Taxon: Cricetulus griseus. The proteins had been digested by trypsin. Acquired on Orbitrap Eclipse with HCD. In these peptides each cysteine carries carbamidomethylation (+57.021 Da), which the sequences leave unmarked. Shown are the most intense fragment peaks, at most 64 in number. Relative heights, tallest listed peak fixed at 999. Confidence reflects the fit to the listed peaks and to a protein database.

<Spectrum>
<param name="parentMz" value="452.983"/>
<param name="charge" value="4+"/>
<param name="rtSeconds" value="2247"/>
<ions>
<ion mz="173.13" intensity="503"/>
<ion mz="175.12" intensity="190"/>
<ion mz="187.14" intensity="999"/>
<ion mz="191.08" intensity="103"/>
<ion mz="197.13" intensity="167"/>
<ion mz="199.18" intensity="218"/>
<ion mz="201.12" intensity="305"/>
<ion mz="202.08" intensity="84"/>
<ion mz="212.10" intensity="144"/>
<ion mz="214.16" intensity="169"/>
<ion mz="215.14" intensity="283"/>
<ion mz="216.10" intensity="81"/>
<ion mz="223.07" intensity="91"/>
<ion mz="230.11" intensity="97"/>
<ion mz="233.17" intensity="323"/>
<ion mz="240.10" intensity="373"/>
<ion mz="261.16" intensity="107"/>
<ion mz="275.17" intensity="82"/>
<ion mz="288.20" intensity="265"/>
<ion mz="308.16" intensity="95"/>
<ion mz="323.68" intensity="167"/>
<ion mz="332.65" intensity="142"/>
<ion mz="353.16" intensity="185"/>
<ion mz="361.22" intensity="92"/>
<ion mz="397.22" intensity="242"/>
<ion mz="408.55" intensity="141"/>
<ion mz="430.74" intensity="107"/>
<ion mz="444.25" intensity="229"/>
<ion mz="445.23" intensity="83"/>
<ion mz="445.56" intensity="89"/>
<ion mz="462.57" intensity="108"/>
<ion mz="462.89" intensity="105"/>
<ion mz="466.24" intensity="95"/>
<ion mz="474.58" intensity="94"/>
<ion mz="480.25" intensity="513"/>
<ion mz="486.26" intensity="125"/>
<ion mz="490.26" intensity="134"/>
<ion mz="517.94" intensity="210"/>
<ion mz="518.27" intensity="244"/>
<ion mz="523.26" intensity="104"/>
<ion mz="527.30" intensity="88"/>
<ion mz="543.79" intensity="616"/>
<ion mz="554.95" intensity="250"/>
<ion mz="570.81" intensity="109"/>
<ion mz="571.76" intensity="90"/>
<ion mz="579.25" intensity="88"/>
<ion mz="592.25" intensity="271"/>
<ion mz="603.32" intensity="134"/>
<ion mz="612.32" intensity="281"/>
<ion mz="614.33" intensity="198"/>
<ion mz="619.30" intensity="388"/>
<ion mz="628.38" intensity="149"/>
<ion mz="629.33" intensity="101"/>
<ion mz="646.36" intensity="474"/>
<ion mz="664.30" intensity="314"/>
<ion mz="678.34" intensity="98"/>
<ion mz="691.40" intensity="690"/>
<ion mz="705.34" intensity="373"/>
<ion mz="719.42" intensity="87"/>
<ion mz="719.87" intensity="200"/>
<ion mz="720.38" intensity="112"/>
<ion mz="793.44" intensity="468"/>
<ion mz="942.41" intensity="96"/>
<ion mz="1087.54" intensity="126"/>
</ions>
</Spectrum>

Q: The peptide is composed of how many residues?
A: It contains 15 residues.

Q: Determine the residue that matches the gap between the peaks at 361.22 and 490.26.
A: Measured gap 129.04 versus residue mass 129.04: a match to glutamate (E).

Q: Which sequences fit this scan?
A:
1. EQLSQHPEIKEEVSR - secure, 99%

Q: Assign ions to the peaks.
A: 175.12 [y1] | 361.22 [y3] | 490.26 [y4] | 619.30 [y5] | 430.74 [y7^2] | 543.79 [y9^2] | 612.32 [y10^2] | 408.55 [y10^3] | 719.87 [y12^2] | 480.25 [y12^3] | 517.94 [y13^3] | 486.26 [y8-H2O^2] | 603.32 [y10-H2O^2] | 240.10 [b2-H2O] | 705.34 [b6-H2O] | 230.11 [a2] | 466.24 [internal LSQH]